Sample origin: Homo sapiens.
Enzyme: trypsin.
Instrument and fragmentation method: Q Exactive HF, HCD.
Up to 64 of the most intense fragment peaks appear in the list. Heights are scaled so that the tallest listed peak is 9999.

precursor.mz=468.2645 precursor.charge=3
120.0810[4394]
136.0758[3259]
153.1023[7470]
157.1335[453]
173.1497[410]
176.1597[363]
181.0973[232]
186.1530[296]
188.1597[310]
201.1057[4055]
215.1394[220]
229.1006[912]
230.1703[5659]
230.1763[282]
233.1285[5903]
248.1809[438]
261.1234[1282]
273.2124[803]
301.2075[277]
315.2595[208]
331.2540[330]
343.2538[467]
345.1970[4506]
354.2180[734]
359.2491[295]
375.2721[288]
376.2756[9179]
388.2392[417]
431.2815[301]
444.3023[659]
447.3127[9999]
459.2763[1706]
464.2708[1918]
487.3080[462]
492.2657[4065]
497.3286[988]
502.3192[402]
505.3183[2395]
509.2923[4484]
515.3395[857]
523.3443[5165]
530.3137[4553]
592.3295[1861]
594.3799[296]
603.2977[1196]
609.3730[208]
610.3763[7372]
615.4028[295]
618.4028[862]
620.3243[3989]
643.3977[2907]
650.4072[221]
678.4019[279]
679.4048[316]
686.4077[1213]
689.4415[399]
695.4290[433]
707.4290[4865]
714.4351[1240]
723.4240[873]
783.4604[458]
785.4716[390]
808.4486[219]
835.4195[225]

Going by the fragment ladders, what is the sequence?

The neutral mass calculated from the precursor m/z 468.2645 and charge 3+ is 1401.772 Da.

y series, reading in from the C-terminus, initial value water plus a proton (19.018):
y1 376.2756: +357.2578 = K(+229.16)
y2 523.3443: +147.0687 = F
y3 686.4077: +163.0634 = Y
y4 783.4604: +97.0527 = P
Difference between MH+ and the last y ion: 619.32 = an unresolved gap

b ions, from the N-terminus, starting at a proton (1.007):
b1 345.1970: +344.1897 = D with the terminal +229.16
b2 492.2657: +147.0687 = F
b3 620.3243: +128.0586 = Q

The matching sequence is [TMT6plex]-DFQPYFK[TMT6plex], which has a calculated mass of 1401.770 Da.

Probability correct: 99%
Assigned peaks: {"376.2756": "y1", "523.3443": "y2", "686.4077": "y3", "783.4604": "y4", "345.1970": "b1", "492.2657": "b2", "620.3243": "b3", "359.2491": "y1-NH3", "603.2977": "b3-NH3", "464.2708": "a2", "592.3295": "a3", "120.0810": "F immonium", "136.0758": "Y immonium", "230.1703": "tag ion"}